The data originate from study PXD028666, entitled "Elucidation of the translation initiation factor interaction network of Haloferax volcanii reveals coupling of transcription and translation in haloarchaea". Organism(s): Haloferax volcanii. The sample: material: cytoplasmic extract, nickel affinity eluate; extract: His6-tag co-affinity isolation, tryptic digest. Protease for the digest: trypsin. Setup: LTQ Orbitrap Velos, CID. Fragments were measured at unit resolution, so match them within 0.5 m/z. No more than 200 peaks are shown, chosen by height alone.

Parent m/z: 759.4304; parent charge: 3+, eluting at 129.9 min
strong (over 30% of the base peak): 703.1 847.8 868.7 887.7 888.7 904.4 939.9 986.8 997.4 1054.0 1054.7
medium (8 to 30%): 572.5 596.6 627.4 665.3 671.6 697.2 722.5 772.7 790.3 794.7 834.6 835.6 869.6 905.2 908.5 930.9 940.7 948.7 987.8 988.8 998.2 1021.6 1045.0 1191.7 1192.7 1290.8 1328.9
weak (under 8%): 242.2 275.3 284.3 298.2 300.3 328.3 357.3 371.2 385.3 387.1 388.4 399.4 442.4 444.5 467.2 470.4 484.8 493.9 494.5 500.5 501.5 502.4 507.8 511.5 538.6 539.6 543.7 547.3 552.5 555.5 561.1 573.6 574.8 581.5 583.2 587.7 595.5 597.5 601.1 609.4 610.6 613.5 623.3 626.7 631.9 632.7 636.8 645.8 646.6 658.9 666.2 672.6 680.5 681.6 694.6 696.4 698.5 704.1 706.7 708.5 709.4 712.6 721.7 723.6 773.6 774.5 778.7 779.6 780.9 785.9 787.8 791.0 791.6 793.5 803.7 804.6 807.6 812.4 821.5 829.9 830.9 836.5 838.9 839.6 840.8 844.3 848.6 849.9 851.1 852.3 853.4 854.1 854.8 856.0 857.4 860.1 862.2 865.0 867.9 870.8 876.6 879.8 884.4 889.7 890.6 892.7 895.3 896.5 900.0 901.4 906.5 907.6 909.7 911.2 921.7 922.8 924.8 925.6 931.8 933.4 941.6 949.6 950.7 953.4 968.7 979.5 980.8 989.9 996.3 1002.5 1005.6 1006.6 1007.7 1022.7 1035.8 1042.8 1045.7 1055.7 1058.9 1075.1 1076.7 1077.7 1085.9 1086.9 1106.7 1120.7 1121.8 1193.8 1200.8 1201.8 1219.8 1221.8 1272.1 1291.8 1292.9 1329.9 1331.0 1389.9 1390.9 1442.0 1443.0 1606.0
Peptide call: AVLDALDHIGADVVDTVAIIKK
How sure: 0.99
Elemental formula: C102H174N26O32; Explained intensity: 55%; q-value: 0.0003; Residues whose order the peaks leave open: A1-V2
Identified fragments: y20++ = 1054.0, y20+++ = 703.1, y8 = 887.7, y19++ = 997.4, y18++ = 939.9, y16++ = 847.8, y17++ = 904.4, y9 = 986.8, b12 = 1191.7, y5 = 572.5, y15++ = 790.3, y9 iso1 = 987.8, b12++ = 596.6, y13++ or y19+++ = 665.3, y7 = 772.7, b12 iso1 = 1192.7, b13 = 1290.8, y6 = 671.6, y20-H2O+++ or y20-NH3+++ = 697.2, b8 = 835.6, b9 = 948.7, y13 = 1328.9, b16-H2O++ = 794.7, b13 iso1 = 1291.8, y4 = 501.5, b9 iso1 = 949.6, y10 = 1085.9, y3 = 388.4, y7 iso1 = 773.6, b11 = 1076.7, y13 iso1 = 1329.9, y5 iso1 = 573.6, b5 = 470.4, y6 iso1 = 672.6, b14 = 1389.9, b10 = 1005.6, b11 iso1 = 1077.7, b3 = 284.3, y11 = 1200.8, b8 iso1 = 836.5, y10 iso1 = 1086.9, y11 iso1 = 1201.8, b10 iso1 = 1006.6, b7 = 698.5, y2 = 275.3, y14 = 1442.0, b14 iso1 = 1390.9, y14 iso1 = 1443.0, y4 iso1 = 502.4